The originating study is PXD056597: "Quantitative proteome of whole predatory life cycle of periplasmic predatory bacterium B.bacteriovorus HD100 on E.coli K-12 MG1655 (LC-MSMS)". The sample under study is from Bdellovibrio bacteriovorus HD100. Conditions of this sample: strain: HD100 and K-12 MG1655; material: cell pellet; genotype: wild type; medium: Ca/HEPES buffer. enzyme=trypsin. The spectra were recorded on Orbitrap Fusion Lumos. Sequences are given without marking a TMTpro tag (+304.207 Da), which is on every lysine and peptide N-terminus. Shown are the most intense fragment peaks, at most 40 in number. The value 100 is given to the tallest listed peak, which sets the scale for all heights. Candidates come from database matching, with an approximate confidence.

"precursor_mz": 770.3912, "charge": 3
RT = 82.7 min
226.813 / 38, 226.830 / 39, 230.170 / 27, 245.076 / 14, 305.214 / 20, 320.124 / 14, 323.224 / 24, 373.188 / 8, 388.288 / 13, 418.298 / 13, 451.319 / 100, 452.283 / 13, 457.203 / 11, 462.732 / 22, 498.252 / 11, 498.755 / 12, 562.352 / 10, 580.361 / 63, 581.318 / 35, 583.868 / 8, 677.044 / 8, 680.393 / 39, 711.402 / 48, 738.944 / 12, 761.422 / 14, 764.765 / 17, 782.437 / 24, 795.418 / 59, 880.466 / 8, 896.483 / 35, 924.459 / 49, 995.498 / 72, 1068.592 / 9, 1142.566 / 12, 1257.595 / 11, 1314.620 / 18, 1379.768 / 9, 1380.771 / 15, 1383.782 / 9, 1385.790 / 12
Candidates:
1. FEVDEAFDGVNAMEK 0.99
Modified residues: only the fixed ones
Error: -1.1 ppm
Intensity explained: 65%
Cleavages seen: 14 of 14
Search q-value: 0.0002
Neutral mass: 2308.152 Da
Identified fragments: 245.076: internal DE | 305.214: intact tag | 320.124: internal FDG | 451.319: y1+ | 452.283: b1+ | 562.352: y2-H2O+ | 580.361: y2+ | 581.318: b2+ | 680.393: b3+ | 711.402: y3+ | 782.437: y4+ | 795.418: b4+ | 896.483: y5+ | 924.459: b5+ | 995.498: b6+ | 1142.566: b7+ | 1257.595: b8+ | 1314.620: b9+